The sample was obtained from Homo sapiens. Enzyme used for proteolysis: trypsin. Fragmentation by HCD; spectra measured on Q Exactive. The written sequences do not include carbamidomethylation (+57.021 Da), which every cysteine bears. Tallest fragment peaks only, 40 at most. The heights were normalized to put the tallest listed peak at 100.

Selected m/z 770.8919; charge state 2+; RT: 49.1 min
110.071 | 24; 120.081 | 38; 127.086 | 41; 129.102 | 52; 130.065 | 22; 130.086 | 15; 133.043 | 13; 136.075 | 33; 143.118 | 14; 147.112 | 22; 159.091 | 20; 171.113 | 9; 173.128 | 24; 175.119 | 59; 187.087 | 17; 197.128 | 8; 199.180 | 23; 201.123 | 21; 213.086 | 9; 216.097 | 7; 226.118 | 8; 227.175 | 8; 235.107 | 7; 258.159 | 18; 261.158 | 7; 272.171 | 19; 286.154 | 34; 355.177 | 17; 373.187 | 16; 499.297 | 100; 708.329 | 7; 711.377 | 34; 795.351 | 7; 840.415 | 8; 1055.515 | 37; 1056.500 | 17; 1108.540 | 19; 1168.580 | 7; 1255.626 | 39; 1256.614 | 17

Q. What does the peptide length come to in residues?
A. 13 residues.

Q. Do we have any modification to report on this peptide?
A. No, there is none to report.

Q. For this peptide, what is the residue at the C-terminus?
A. R, arginine.

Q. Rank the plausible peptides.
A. VWSISQEPDPVQR (0.99)

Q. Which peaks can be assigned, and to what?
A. 159.09 imm. W | 173.13 internal-SI-28 | 175.12 y1 | 197.13 internal-PV | 201.12 internal-SI | 213.09 internal-PD | 216.10 internal-SQ | 258.16 a2 | 286.15 b2 | 355.18 b3-18 | 373.19 b3 | 499.30 y4 | 711.38 y6 | 840.42 y7 | 1055.52 y9 | 1255.63 y11

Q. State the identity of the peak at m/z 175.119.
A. m/z: 175.119 | Ion: y1 | Description: the last residue (R), charge 1+

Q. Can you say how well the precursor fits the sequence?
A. Calculated m/z 770.8914 implies an error of +0.7 ppm.